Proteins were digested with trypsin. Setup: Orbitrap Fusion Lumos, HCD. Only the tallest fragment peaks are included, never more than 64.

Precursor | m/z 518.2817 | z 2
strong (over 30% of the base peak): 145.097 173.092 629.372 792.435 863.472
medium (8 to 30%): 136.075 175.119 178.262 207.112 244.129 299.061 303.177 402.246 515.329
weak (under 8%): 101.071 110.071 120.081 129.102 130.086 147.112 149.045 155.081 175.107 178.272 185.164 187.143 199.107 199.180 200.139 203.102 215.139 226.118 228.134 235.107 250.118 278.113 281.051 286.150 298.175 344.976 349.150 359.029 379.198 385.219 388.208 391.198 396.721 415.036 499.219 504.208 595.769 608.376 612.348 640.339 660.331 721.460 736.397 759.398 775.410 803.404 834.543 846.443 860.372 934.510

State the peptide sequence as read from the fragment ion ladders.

Precursor at m/z 518.2817 and 2+, hence neutral mass 1034.549 Da.

y series, C-terminal residue first, counted from water plus a proton (19.018):
y1 175.119: +156.101 = R
y2 303.177: +128.058 = Q
y3 402.246: +99.069 = V
y4 515.329: +113.083 = L/I
y5 629.372: +114.043 = N
y6 792.435: +163.063 = Y
y7 863.472: +71.037 = A
y8 934.510: +71.038 = A
Last y -> MH+ (whole peptide): 101.05 = T

b series from the N-terminal end, starting value H+ (1.007):
b2 173.092: +172.085 = possibly A + T
b3 244.129: +71.037 = A

TAAYNLVQR is the matched peptide, and its calculated mass is 1034.551 Da. The masses do not tell L from I, so that choice is not read from the ladders.

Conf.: confident
Annotated peaks: 863.472 (y7) | 145.097 (a2) | 792.435 (y6) | 629.372 (y5) | 173.092 (b2) | 244.129 (b3) | 402.246 (y3) | 515.329 (y4) | 136.075 (imm(Y)) | 207.112 (int AY-CO) | 175.119 (y1) | 303.177 (y2) | 934.510 (y8) | 235.107 (int AY) | 101.071 (imm(Q)) | 286.150 (y2-NH3) | 504.208 (b5-NH3) | 775.410 (y6-NH3) | 278.113 (int YN) | 226.118 (b3-H2O) | 612.348 (y5-NH3) | 349.150 (int AYN) | 250.118 (int YN-CO) | 396.721 (y6 2+) | 846.443 (y7-NH3) | 155.081 (b2-H2O) | 200.139 (int NL-CO) | 385.219 (y3-NH3) | 228.134 (int NL) | 391.198 (int YNL) | 388.208 (y6-NH3 2+)